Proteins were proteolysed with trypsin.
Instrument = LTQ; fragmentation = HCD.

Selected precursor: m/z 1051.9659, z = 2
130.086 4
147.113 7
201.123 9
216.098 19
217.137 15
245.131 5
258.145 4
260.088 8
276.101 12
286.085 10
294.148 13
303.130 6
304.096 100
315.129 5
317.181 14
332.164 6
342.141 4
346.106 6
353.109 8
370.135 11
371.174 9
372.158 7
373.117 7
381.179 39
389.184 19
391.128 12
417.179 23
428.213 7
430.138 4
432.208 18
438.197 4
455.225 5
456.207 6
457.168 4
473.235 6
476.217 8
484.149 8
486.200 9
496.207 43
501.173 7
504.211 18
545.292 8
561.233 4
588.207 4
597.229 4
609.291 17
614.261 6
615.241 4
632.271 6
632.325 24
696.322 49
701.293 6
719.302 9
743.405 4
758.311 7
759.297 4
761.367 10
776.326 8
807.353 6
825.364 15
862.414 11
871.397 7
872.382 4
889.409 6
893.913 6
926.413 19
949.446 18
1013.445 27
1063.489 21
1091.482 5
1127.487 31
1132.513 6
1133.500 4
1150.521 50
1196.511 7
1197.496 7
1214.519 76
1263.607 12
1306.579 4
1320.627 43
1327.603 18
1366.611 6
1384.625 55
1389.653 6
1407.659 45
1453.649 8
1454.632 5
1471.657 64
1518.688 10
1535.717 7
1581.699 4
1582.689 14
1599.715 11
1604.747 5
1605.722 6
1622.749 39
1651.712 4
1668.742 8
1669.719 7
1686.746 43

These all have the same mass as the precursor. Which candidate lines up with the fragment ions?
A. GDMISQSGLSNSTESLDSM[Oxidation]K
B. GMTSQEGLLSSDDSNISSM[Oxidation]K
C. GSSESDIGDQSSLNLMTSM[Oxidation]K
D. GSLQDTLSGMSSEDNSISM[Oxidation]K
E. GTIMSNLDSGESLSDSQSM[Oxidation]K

Candidate A.

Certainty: 0.99
Identified fragments: [(130.086, "y1-NH3"), (147.113, "y1"), (201.123, "int(IS)"), (216.098, "int(SQ)"), (217.137, "int(MI-CO)"), (245.131, "int(MI)"), (258.145, "int(SGL)"), (276.101, "a3"), (286.085, "b3-H2O"), (294.148, "y2"), (303.130, "int(SQS)"), (304.096, "b3"), (317.181, "y3-CH4SO"), (332.164, "int(MIS)"), (381.179, "y3"), (389.184, "a4"), (417.179, "b4"), (432.208, "y4-CH4SO"), (476.217, "a5"), (486.200, "b5-H2O"), (496.207, "y4"), (504.211, "b5"), (545.292, "y5-CH4SO"), (609.291, "y5"), (614.261, "b6-H2O"), (615.241, "b6-NH3"), (632.271, "b6"), (632.325, "y6-CH4SO"), (696.322, "y6"), (701.293, "b7-H2O"), (719.302, "b7"), (758.311, "b8-H2O"), (759.297, "b8-NH3"), (761.367, "y7-CH4SO"), (776.326, "b8"), (807.353, "y7-H2O"), (825.364, "y7"), (862.414, "y8-CH4SO"), (871.397, "b9-H2O"), (872.382, "b9-NH3"), (889.409, "b9"), (926.413, "y8"), (949.446, "y9-CH4SO"), (1013.445, "y9"), (1063.489, "y10-CH4SO"), (1127.487, "y10"), (1150.521, "y11-CH4SO"), (1196.511, "y11-H2O"), (1197.496, "y11-NH3"), (1214.519, "y11"), (1263.607, "y12-CH4SO"), (1320.627, "y13-CH4SO"), (1327.603, "y12"), (1366.611, "y13-H2O"), (1384.625, "y13"), (1407.659, "y14-CH4SO"), (1453.649, "y14-H2O"), (1454.632, "y14-NH3"), (1471.657, "y14"), (1535.717, "y15-CH4SO"), (1581.699, "y15-H2O"), (1582.689, "y15-NH3"), (1599.715, "y15"), (1622.749, "y16-CH4SO"), (1668.742, "y16-H2O"), (1669.719, "y16-NH3"), (1686.746, "y16")]